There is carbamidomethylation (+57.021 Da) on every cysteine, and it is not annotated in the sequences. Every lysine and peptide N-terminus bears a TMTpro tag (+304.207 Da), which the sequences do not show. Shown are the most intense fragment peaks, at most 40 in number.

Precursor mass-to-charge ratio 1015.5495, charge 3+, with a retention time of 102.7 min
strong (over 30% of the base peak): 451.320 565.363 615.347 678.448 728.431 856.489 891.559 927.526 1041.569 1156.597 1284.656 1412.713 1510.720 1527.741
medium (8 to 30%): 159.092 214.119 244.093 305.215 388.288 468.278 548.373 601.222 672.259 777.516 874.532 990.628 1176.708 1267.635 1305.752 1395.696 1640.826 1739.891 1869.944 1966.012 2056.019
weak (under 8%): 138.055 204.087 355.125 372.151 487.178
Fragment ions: 451.320 y1 | 565.363 y2 | 678.448 y3 | 777.516 y4 | 891.559 y5 | 990.628 y6 | 1176.708 y7 | 1305.752 y8 | 468.278 b1 | 615.347 b2 | 728.431 b3 | 856.489 b4 | 927.526 b5 | 1041.569 b6 | 1156.597 b7 | 1284.656 b8 | 1412.713 b9 | 1527.741 b10 | 1640.826 b11 | 1739.891 b12 | 874.532 y5-NH3 | 1267.635 b8-NH3 | 1395.696 b9-NH3 | 1510.720 b10-NH3 | 214.119 VN internal | 244.093 DQ internal | 372.151 DQQ internal | 487.178 DQQD internal | 159.092 imm(W) | 305.215 tag ion
Rank 1: YFLQANDQQDLVEWVNVLNK
P(correct): 0.99
Alternatives: none in contention
Modifications: only the fixed ones; Precursor error: +0.1 ppm; Matched intensity: 91%; Bond coverage: 19 of 19; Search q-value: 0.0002; Observed mass: 3043.627 Da; Residues the ladder does not order: none

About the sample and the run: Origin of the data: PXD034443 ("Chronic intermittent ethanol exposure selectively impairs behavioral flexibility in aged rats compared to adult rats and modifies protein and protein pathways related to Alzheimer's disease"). Source organism: Rattus norvegicus. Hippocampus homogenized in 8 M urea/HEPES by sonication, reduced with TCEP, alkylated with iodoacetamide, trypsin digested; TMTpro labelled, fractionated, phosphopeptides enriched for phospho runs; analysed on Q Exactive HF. Recorded for this sample: material: hippocampus; time: young adult (8 weeks old at start); tmt mix: ethanol gavage and water gavage rats; fraction: 10. The digesting enzyme was trypsin. Instrument = Q Exactive HF.